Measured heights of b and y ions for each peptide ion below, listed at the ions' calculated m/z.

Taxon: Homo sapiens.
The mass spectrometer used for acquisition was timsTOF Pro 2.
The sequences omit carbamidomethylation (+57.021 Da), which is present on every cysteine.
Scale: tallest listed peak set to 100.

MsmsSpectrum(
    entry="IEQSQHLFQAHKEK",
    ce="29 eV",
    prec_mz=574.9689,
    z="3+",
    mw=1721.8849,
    mz=np.array([243.134,444.240,492.251,541.309,569.312,612.346,633.341,676.857,723.342,740.405,740.886,788.897,805.408,836.426,887.473,1000.557,1137.616,1182.590]),
    intensity=np.array([15.7,23.4,24.1,22.1,15.3,20.8,8.3,23.2,14.7,8.7,100.0,21.7,28.7,19.6,13.6,15.3,14.9,8.9]),
    label=["b2","y7^2","b8^2","y4","y9^2","y5","y10^2","y11^2","b6","y6","y12^2","b13^2","y13^2","b7","y7","y8","y9","b10"]
)

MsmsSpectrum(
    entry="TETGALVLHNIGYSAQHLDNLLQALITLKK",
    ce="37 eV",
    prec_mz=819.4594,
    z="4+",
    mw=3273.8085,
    mz=np.array([231.098,332.145,393.776,460.204,461.753,489.340,514.347,573.288,575.317,602.424,627.911,672.356,685.359,685.424,715.508,741.966,785.440,786.545,810.496,896.952,914.603,953.495,1027.687,1035.091,1036.542,1063.602,1068.029,1120.144,1124.572,1140.771,1177.166,1181.114,1245.695,1254.814,1280.661,1302.237]),
    intensity=np.array([58.2,23.6,52.3,50.0,48.6,40.0,4.1,25.5,41.4,40.9,55.0,45.0,23.6,45.5,44.6,45.0,31.8,26.8,54.5,100.0,59.5,16.4,20.5,38.2,20.0,37.3,70.0,33.2,26.8,25.0,33.2,26.8,31.8,26.8,9.5,35.9]),
    label=["b2","b3","y7^2","b5","b9^2","y4","y9^2","b6","b11^2","y5","y11^2","b7","b13^2","y12^2","y6","y13^2","b8","y7","y14^2","b17^2","y8","b18^2","y9","y18^2","b10","y19^2","b20^2","y20^2","b21^2","y10","y21^2","b22^2","y22^2","y11","b24^2","y23^2"]
)

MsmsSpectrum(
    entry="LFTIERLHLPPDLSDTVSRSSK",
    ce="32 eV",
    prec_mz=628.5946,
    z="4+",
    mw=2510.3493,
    mz=np.array([261.160,440.230,477.278,505.793,562.335,564.310,646.328,663.378,694.854,716.901,751.396,764.426,819.926,873.519,876.468,879.453,924.996,1010.578,1079.569,1123.662,1194.596,1388.702]),
    intensity=np.array([73.2,100.0,35.1,86.3,32.2,46.4,68.5,44.7,60.7,31.0,69.6,56.5,34.5,49.4,29.2,58.9,54.8,40.5,19.0,35.1,61.9,65.5]),
    label=["b2","y8^2","y4","b8^2","b9^2","y5","y12^2","y6","y13^2","b12^2","y14^2","y7","y15^2","b7","y16^2","y8","b16^2","b8","y10","b9","y11","y13"]
)

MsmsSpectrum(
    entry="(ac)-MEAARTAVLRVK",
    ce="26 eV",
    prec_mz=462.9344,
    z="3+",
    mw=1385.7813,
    mz=np.array([303.101,402.282,471.814,507.333,515.366,542.851,601.276,607.372,614.435,685.472,702.324,773.361,786.520]),
    intensity=np.array([8.5,10.9,16.5,21.9,31.9,48.1,9.9,100.0,12.4,20.0,7.8,9.4,4.3]),
    label=["b2","y3","y8^2","y9^2","y4","y10^2","b5","y11^2","y5","y6","b6","b7","y7"]
)

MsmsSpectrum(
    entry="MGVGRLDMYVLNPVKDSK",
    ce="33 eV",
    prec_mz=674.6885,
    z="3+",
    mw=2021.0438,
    mz=np.array([394.219,450.761,673.388,675.339,773.399,787.431,860.412,894.960,900.515,946.009,999.583,1023.475,1122.543,1162.647,1349.670]),
    intensity=np.array([88.2,100.0,79.0,82.4,72.3,44.5,34.4,80.7,66.4,84.0,56.3,30.2,53.8,42.0,36.1]),
    label=["y7^2","y8^2","y6","b12^2","b14^2","y7","b8","b16^2","y8","y17^2","y9","b9","b10","y10","b12"]
)